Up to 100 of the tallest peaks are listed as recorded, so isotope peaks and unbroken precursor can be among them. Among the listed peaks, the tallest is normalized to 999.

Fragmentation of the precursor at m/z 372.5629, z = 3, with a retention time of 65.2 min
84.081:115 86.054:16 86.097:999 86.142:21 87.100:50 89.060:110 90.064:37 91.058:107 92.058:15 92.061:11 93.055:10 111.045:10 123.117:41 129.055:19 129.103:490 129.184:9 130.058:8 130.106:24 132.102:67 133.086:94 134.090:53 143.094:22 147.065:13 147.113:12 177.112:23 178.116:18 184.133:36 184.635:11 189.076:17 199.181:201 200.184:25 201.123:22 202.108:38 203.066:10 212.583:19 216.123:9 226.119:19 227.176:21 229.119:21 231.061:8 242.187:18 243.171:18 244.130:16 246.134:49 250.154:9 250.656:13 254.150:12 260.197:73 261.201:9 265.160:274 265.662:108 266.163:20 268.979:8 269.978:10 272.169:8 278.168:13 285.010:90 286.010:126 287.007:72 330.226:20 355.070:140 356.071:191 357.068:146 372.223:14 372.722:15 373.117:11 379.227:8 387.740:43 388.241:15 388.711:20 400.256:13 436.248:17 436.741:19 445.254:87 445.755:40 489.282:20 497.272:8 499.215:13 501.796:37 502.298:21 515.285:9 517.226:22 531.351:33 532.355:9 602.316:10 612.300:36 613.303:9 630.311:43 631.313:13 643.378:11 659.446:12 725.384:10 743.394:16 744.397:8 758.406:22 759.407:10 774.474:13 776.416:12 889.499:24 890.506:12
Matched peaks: 84.08 is imm K-NH3, 86.10 is imm L/I, 87.10 is imm L/I M+1, 132.10 is y1, 199.18 is a2, 200.18 is a2 M+1, 227.18 is b2, 242.19 is y2-H2O, 243.17 is y2-NH3, 260.20 is y2, 261.20 is y2 M+1, 330.23 is y6^2, 379.23 is y7-NH3^2, 387.74 is y7^2, 388.24 is y7^2 M+1, 400.26 is int(KGTI), 436.25 is y8-H2O^2, 436.74 is y8-NH3^2, 445.25 is y8^2, 445.76 is y8^2 M+1, 501.80 is y9^2, 502.30 is y9^2 M+1, 531.35 is y5, 532.36 is y5 M+1, 659.45 is y6, 725.38 is b7-H2O, 743.39 is b7, 744.40 is b7 M+1, 774.47 is y7, 889.50 is y8, 890.51 is y8 M+1
Peptide candidates:
- LIDDKGTIKL | 0.99
PTMs: none; Formula: C50H90N12O16; Theoretical neutral mass: 1114.6598 Da; Error: +6.3 ppm; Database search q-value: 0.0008; Source protein: Cyclin-dependent kinase 1 (CDK1, P06493); Organism: Homo sapiens; Precursor neutral mass: 1114.667 Da; Stretches of unproven order: G6-T7

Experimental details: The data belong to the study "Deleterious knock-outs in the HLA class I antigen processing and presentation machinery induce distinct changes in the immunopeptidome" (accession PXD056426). Taxon: Homo sapiens. The study examines how knocking out single genes of the HLA class I antigen processing and presentation machinery (B2M, TAP1, TAP2, TAPBP, IRF2, PDIA3, ERAP1, GANAB, SPPL3, CANX, CALR) in isogenic HAP1 cells changes the presented immunopeptidome compared with wild type cells. Three biological replicates per clone were immunoprecipitated for HLA-I peptides and measured by DDA and DIA, alongside shotgun proteomics. Digestion protocol: none (no protease). MS2 spectra: HCD, acquired on Q Exactive HF.